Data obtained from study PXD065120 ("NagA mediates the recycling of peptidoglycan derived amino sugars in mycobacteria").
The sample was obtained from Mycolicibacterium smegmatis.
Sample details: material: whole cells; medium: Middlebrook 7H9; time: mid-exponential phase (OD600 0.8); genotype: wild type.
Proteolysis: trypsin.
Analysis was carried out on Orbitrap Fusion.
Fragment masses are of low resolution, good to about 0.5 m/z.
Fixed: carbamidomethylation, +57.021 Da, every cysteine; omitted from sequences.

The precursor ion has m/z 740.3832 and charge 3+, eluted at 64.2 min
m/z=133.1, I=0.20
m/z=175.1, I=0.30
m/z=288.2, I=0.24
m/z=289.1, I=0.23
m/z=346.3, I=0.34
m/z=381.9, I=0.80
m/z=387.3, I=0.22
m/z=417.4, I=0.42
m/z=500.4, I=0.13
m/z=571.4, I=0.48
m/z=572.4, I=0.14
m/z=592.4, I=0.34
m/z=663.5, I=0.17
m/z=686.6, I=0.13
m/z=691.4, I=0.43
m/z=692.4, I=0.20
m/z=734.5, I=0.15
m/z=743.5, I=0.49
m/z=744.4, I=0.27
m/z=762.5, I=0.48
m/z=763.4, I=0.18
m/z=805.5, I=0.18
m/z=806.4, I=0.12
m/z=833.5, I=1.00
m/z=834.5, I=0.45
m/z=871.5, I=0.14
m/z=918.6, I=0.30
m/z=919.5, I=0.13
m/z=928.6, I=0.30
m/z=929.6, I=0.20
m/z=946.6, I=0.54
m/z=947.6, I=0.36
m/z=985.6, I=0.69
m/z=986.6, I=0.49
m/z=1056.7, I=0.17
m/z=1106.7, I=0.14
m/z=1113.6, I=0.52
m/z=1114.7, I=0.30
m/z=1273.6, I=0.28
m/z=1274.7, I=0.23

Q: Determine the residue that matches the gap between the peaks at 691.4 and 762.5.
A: Observed 71.1, residue mass 71.0, matched to alanine (A).

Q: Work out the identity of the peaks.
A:
| m/z | ion |
|---|---|
| 175.1 | y1 |
| 288.2 | y2 |
| 387.3 | y3 |
| 500.4 | y4 |
| 571.4 | y5 |
| 686.6 | y6 |
| 743.5 | y7 |
| 871.5 | y8 |
| 928.6 | y9 |
| 985.6 | y10 |
| 1056.7 | y11 |
| 1113.6 | y12 |
| 1273.6 | y13 |
| 592.4 | b6 |
| 691.4 | b7 |
| 346.3 | b7(2+) |
| 762.5 | b8 |
| 381.9 | b8(2+) |
| 833.5 | b9 |
| 417.4 | b9(2+) |
| 946.6 | b10 |
| 1106.7 | b11 |
| 663.5 | a7 |
| 918.6 | a10 |
| 805.5 | a9 or y17-H2O(2+) |
| 572.4 | y5 13C |
| 692.4 | b7 13C |
| 763.4 | b8 13C |
| 834.5 | b9 13C |
| 929.6 | y9 13C |
| 947.6 | b10 13C |
| 986.6 | y10 13C |
| 1114.7 | y12 13C |
| 1274.7 | y13 13C |

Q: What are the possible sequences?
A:
#1 RGSGYAVAALCGAGGQGDALVLR (99%)

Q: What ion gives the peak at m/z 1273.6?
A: m/z 1273.6 is assigned as y13, that is, the last 13 residues (CGAGGQGDALVLR), charge 1+.

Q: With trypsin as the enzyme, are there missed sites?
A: It contains 1, located after R1.

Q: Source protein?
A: Probable acetyl-CoA acetyltransferase (MSMEG_4920, A0R1Y7), residues 365 to 387.